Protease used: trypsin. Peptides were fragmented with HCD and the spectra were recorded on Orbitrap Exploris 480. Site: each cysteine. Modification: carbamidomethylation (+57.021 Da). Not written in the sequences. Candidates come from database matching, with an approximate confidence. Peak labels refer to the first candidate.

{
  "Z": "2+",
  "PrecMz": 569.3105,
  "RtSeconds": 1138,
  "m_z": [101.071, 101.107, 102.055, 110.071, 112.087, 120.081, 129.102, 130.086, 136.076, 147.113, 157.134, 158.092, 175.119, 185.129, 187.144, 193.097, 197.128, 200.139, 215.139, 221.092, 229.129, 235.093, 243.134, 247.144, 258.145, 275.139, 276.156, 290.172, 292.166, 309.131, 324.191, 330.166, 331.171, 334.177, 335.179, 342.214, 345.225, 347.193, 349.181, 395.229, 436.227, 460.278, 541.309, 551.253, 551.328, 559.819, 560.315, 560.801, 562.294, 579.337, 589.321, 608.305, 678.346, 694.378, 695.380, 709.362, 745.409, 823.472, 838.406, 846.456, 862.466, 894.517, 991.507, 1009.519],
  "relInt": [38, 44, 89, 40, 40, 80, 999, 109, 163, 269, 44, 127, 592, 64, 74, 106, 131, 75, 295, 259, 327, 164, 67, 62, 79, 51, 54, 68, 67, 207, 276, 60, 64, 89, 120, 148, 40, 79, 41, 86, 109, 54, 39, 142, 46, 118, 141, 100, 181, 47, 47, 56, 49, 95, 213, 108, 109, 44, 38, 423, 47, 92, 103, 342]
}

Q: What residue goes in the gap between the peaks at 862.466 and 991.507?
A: The two peaks differ by 129.041; this matches glutamate (E), residue mass 129.043.

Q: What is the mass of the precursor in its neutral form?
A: The m/z less the proton mass (1.00728), all multiplied by 2, is 1136.606 Da.

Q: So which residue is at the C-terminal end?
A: Lysine, written K.

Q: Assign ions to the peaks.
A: y1 +K (147.113) | y2 +E (276.156) | y3 +A (347.193) | y4 +L (460.278) | y5 +E (589.321) | y7 +GV (745.409) | y8 +T (846.456) | y9 +Y (1009.519) | b2 +KY (292.166) | b6 (678.346) | b8 +LA (862.466) | b9 +E (991.507) | y1-H2O (129.102) | y1-NH3 (130.086) | y2-H2O (258.145) | y3-NH3 (330.166) | b2-NH3 (275.139) | a1 (101.107) | p-NH3++ (560.801) | imm E (102.055) | imm Y (136.076)

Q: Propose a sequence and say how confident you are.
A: KYTGVELAEK (confidence 99%)